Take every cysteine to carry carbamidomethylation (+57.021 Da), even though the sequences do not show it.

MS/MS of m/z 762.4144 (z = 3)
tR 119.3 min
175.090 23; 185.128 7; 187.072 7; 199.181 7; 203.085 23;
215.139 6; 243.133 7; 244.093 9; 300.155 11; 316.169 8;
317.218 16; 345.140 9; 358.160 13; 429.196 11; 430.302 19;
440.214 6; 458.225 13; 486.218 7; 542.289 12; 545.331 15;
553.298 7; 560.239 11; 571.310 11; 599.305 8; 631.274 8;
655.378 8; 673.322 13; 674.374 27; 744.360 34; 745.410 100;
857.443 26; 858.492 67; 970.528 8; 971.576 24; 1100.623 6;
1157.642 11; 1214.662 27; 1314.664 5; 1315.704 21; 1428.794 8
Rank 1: AMLEDIAILTGGELIAEDLGIK, 0.99
Modified residues: none
Theoretical neutral mass: 2284.2236 Da
Precursor mass error: -1.0 ppm
Explained intensity: 87%
Bond coverage: 17 of 21
Observed mass: 2284.221 Da
Stretches of unproven order: A1-M2, E4-D5, G20-K22
Annotated peaks: 745.410 y7, 858.492 y8, 744.360 b7, 674.374 y6, 1214.662 y12, 857.443 b8, 971.576 y9, 175.090 a2, 203.085 b2, 1315.704 y13, 430.302 y4, 317.218 y3, 545.331 y5, 673.322 b6, 358.160 int LED, 429.196 int EDIA, 300.155 int DIA, 1157.642 y11, 560.239 b5, 345.140 int TGGE, 244.093 int GGE, 316.169 b3, 970.528 b9, 1428.794 y14, 243.133 int LE, 185.128 int IA, 187.072 int GE, 215.139 int LT, 1100.623 y10, 1314.664 b13

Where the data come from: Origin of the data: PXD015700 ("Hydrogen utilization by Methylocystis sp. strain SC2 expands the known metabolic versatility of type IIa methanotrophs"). Organism(s): Methylocystis hydrogenophila. Sample conditions: strain: SC2; material: cells. Peptides were produced with trypsin as the protease. Spectra were acquired on Q Exactive.